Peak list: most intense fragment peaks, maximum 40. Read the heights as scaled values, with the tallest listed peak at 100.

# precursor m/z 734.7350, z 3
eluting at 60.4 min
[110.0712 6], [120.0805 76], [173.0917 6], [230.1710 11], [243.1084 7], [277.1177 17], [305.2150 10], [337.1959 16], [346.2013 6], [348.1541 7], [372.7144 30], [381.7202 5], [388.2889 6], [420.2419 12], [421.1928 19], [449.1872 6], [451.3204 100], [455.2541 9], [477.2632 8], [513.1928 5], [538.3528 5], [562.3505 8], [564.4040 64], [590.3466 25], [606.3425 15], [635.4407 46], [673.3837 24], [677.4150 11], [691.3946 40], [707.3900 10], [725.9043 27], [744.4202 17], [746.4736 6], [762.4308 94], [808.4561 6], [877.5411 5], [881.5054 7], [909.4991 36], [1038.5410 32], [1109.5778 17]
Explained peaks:
- y1, 451.3204
- y2, 564.4040
- y3, 635.4407
- y5, 877.5411
- b1, 420.2419
- b2, 477.2632
- b3, 590.3466
- b4, 691.3946
- b5, 762.4308
- b6, 909.4991
- b7, 1038.5410
- b8, 1109.5778
- y4-NH3, 746.4736
- b4-H2O, 673.3837
- b5-H2O, 744.4202
- a3, 562.3505
- a6, 881.5054
- int TA, 173.0917
- int NQ, 243.1084
- int FE, 277.1177
- int AFE, 348.1541
- F immonium, 120.0805
- whole tag, 305.2150
Top hit: [TMTpro]-DGLTAFEATDNQAIK[TMTpro]
How sure: confident, 99%
Close rivals: none
Calculated monoisotopic mass: 2201.1825 Da
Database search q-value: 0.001
Protein match: Myotrophin (MTPN, P58546)
Position in protein: 100-114
Taxon: Homo sapiens

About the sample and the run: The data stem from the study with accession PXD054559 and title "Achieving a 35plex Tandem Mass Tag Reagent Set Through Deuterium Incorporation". The sample was taken from Homo sapiens. The sample: material: cells. Cleavage enzyme: trypsin. The data were collected using HCD fragmentation.